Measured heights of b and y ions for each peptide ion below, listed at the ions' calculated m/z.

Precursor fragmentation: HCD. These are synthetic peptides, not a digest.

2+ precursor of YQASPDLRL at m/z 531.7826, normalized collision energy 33
288.203	7	y2
292.129	36	b2
307.187	7	y5(2+)
350.703	2	y6(2+)
363.166	8	b3
401.287	46	y3
516.314	3	y4
613.367	25	y5
700.399	27	y6
771.436	100	y7
899.495	7	y8

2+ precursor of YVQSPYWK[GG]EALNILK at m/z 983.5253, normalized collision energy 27
147.113	10	y1
260.197	21	y2
263.139	25	b2
373.281	11	y3
391.198	45	b3
478.230	39	b4
487.324	13	y4
614.856	10	y9(2+)
671.445	17	y6
738.346	8	b6
744.914	79	y11(2+)
788.430	44	y12(2+)
797.388	15	b12(2+)
800.488	34	y7
852.459	39	y13(2+)
924.425	9	b7
1042.625	37	y8
1228.705	25	y9
1488.821	100	y11
1575.853	48	y12
1703.911	10	y13

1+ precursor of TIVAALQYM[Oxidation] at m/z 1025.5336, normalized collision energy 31
166.053	39	y1
215.139	41	b2
314.207	40	b3
329.117	100	y2
385.245	46	b4
456.282	72	b5
457.175	15	y3
569.366	24	b6
570.259	14	y4